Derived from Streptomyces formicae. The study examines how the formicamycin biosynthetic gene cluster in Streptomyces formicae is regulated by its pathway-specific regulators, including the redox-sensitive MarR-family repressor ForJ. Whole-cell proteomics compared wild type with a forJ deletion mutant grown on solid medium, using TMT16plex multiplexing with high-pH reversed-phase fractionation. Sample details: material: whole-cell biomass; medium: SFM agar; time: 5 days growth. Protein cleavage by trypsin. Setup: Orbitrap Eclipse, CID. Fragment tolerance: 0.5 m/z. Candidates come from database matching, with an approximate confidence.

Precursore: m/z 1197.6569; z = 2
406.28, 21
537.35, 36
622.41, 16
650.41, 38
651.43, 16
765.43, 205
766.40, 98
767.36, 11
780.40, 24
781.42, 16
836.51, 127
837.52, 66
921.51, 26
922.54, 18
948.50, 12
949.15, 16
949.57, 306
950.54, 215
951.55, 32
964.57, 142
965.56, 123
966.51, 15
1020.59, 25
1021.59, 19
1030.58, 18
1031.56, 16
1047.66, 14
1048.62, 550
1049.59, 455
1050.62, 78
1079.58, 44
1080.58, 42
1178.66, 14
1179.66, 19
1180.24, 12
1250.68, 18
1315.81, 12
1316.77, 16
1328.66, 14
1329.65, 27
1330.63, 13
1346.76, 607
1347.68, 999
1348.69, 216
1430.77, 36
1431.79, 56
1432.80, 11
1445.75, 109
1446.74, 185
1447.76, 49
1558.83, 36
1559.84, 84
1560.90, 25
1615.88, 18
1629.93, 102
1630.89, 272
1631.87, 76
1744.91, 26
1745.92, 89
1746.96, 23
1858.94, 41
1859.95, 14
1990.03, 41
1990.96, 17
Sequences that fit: {"(tmtpro)-TMLDALVPAVDALGTSFAAAR": "99%"}
Theoretical neutral mass: 2393.2949 Da
Precursor error: +1.8 ppm
Intensity explained: 56%
Bonds covered: 10 of 20
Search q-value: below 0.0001
Taxon: Streptomyces formicae
Peaks accounted for:
406.28, 21 "b1"
537.35, 36 "b2"
622.41, 16 "none"
650.41, 38 "b3"
651.43, 16 "b3 isotope"
765.43, 205 "b4"
766.40, 98 "b4 isotope"
767.36, 11 "none"
780.40, 24 "y8"
781.42, 16 "none"
836.51, 127 "b5"
837.52, 66 "b5 isotope"
921.51, 26 "a6"
922.54, 18 "none"
948.50, 12 "none"
949.15, 16 "none"
949.57, 306 "b6"
950.54, 215 "b6 isotope"
951.55, 32 "none"
964.57, 142 "y10"
965.56, 123 "none"
966.51, 15 "none"
1020.59, 25 "a7"
1021.59, 19 "none"
1030.58, 18 "b7-18"
1031.56, 16 "none"
1047.66, 14 "none"
1048.62, 550 "b7"
1049.59, 455 "b7 isotope"
1050.62, 78 "none"
1079.58, 44 "y11"
1080.58, 42 "none"
1178.66, 14 "none"
1179.66, 19 "none"
1180.24, 12 "none"
1250.68, 18 "none"
1315.81, 12 "b10"
1316.77, 16 "none"
1328.66, 14 "none"
1329.65, 27 "y14-17"
1330.63, 13 "y14-17 isotope"
1346.76, 607 "y14"
1347.68, 999 "none"
1348.69, 216 "none"
1430.77, 36 "b11"
1431.79, 56 "none"
1432.80, 11 "none"
1445.75, 109 "y15"
1446.74, 185 "none"
1447.76, 49 "none"
1558.83, 36 "y16"
1559.84, 84 "none"
1560.90, 25 "none"
1615.88, 18 "none"
1629.93, 102 "y17"
1630.89, 272 "none"
1631.87, 76 "none"
1744.91, 26 "y18"
1745.92, 89 "none"
1746.96, 23 "none"
1858.94, 41 "none"
1859.95, 14 "none"
1990.03, 41 "b17-17"
1990.96, 17 "b17-17 isotope"